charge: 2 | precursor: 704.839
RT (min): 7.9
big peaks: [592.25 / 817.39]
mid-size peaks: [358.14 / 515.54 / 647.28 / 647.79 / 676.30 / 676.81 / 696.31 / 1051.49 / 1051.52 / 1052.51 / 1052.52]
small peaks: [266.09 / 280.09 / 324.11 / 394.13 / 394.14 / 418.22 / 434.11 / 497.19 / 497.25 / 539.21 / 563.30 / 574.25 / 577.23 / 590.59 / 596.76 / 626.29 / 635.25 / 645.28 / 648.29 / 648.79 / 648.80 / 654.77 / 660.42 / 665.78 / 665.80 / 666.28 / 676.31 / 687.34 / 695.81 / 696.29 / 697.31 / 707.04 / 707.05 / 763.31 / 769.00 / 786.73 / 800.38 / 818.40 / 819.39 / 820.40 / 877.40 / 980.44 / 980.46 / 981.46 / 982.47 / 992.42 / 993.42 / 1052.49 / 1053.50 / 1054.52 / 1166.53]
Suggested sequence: K(gg)DAYIGDDAQAK
Probability: 99%
Mods: a diglycine remnant of ubiquitin on K1
Molecular formula: C59H93N17O23
Monoisotopic mass: 1407.6630 Da
Explained intensity: 38%
Order not shown by the fragments: I5-G6, A9-K12
Labelled peaks:
mz,ion
324.11,y6++
358.14,b2
574.25,b4-H2O
592.25,b4
647.28,y6
687.34,b5-H2O
695.81,precursor-H2O++
800.38,y8-NH3
817.39,y8
818.40,y8 13C
877.40,b7
980.46,y9
981.46,y9 13C
992.42,b8
1051.52,y10
1052.49,y10 13C
1166.53,y11

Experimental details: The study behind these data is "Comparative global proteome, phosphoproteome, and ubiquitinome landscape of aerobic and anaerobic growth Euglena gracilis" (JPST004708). In terms of species, the sample is from Euglena gracilis. Digest: trypsin. MS2 resolution: low (0.5 m/z tolerance).